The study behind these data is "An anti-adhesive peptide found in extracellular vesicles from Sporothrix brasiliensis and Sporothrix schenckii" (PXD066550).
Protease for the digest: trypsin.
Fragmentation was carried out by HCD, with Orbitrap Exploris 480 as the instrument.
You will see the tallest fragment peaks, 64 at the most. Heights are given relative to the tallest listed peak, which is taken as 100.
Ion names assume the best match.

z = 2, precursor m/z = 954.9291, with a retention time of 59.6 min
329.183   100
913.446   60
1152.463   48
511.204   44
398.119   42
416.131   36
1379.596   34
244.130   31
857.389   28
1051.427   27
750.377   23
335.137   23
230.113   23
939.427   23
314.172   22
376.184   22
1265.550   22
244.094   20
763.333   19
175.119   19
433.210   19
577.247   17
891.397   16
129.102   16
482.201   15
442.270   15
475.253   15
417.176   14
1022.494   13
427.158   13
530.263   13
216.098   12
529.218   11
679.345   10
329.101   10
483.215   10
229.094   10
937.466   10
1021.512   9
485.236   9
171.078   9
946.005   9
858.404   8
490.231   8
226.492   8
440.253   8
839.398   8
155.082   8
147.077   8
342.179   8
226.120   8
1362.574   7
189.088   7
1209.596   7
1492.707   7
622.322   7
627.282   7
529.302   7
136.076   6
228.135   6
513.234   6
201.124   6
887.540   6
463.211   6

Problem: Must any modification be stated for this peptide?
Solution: Yes, modified as follows: carbamidomethylation on C9 and carbamidomethylation on C14.

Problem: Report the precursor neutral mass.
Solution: That works out to 1907.844 Da: (m/z − 1.00728) × 2.

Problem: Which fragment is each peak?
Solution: 175.119 [y1], 463.211 [y3], 577.247 [y4], 763.333 [y5], 891.397 [y6], 1051.427 [y7], 1152.463 [y8], 1265.550 [y9], 1379.596 [y10], 1492.707 [y11], 189.088 [b2], 417.176 [b4], 530.263 [b5], 1362.574 [y10-NH3], 171.078 [b2-H2O], 513.234 [b5-NH3], 627.282 [b6-NH3], 329.183 [internal NLT], 342.179 [internal NNL], 442.270 [internal LNLT]

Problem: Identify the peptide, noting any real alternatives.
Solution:
- STNNLNLTC[Carbamidomethyl]QWNQC[Carbamidomethyl]R [99%]